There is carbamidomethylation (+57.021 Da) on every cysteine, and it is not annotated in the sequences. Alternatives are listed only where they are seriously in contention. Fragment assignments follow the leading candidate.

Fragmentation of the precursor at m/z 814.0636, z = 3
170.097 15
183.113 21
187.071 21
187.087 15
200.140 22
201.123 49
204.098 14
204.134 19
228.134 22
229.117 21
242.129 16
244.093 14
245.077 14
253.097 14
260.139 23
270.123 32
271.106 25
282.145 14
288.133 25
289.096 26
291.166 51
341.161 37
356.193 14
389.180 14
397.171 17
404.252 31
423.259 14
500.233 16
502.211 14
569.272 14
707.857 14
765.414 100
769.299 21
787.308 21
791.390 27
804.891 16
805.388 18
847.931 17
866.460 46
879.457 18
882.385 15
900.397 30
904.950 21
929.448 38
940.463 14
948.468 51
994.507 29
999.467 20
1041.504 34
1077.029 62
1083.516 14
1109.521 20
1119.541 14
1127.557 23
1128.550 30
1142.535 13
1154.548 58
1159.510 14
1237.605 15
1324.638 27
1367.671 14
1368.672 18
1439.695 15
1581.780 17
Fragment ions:
423.26 → y3
879.46 → y7
1109.52 → y9
1237.61 → y10
1324.64 → y11
1581.78 → y14
791.39 → y14++
847.93 → y15++
904.95 → y16++
948.47 → y17++
1041.50 → y18++
1077.03 → y19++
1127.56 → y20++
288.13 → b2
270.12 → b2-H2O
341.16 → b3-H2O
260.14 → a2
Top hit: WTAWSNLGSISKDDAQEQYIK
ID confidence: 0.99
Chemical formula: C109H162N28O36
Precursor error: -0.7 ppm
Bonds covered: 12 of 20
Protein match: Delta(3),Delta(2)-enoyl-CoA isomerase (NEMVEDRAFT_v1g194333, A7SWU2)
Protein's organism: Nematostella vectensis
Observed mass: 2439.169 Da
Order not fixed by the main ion series: G8-I10, A15-Q18, Y19-K21

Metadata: The sample comes from Nematostella vectensis. Enzyme used for proteolysis: trypsin. Data were collected with HCD fragmentation on Q Exactive.